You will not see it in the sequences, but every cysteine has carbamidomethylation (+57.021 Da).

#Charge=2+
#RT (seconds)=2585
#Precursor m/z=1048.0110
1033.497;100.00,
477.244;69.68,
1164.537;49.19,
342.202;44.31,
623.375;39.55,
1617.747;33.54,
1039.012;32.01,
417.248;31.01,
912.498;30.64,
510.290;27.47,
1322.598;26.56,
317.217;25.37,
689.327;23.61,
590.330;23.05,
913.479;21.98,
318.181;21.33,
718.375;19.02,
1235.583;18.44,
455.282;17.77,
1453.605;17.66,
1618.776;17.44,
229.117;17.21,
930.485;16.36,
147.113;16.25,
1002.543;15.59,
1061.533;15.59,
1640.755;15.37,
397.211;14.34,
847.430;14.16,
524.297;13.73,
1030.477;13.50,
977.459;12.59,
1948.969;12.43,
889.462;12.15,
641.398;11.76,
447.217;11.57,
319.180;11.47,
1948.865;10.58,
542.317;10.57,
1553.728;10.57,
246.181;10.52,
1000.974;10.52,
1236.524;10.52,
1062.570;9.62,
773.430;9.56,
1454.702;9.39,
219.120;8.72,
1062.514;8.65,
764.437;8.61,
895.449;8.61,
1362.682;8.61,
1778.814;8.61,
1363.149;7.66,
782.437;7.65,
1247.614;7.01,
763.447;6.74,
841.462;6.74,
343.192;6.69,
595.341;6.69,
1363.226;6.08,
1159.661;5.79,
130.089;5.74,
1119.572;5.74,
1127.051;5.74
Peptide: DLILSVMSAMGEEQICAVK isolated at M+1
Confidence: 0.80
Close rivals: other [0.20]
Annotated peaks:
- y1-NH3, 130.09
- y1, 147.11
- b2, 229.12
- y2, 246.18
- y3, 317.22
- b3, 342.20
- b4, 455.28
- y4, 477.24
- b5, 542.32
- y5, 590.33
- b6-H2O, 623.38
- b6, 641.40
- b8-H2O, 841.46
- y7, 847.43
- b9-H2O, 912.50
- b9, 930.49
- y9, 1033.50
- parent-NH3(2+), 1039.01
- b10, 1061.53
- y10, 1164.54
- y11, 1235.58
- b12, 1247.61
- y12, 1322.60

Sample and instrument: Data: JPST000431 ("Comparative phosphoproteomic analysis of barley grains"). The peptides result from digestion with trypsin. Measurements were performed with TripleTOF 5600 as the instrument.